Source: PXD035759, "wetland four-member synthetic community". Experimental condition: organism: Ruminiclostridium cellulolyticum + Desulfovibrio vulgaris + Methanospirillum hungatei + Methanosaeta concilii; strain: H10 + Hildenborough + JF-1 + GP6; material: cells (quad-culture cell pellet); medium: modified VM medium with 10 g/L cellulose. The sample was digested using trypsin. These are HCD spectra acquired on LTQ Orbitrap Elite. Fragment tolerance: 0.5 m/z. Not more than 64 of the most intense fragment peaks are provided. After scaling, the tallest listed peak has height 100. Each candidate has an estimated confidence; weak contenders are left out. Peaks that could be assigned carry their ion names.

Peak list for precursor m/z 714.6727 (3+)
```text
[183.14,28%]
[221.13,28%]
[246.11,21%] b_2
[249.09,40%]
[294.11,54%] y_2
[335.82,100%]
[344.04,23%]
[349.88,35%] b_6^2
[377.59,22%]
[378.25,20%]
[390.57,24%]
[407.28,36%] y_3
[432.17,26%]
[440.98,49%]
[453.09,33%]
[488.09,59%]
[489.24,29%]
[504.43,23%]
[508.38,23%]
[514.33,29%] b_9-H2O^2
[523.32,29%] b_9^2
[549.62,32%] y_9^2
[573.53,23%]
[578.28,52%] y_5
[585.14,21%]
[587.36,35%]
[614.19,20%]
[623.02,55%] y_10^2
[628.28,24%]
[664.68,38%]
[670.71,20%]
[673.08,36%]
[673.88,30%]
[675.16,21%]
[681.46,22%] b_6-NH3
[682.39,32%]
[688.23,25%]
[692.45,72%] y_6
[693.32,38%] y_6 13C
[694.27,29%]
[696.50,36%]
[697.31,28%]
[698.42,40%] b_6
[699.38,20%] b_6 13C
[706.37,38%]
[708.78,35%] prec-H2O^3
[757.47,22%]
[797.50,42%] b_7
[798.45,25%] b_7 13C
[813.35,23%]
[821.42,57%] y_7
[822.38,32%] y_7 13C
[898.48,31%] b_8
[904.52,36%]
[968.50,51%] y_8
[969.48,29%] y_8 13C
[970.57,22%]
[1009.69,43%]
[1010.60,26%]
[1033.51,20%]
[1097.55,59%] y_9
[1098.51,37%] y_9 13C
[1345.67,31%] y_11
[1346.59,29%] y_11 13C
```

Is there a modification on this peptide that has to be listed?
Reportable modification: yes; oxidation on M11 and oxidation on M17.

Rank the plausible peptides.
MNKNPIVTFEM[Oxidation]ENGNIM[Oxidation]K
How sure: very high, 99%
Competing matches: n/a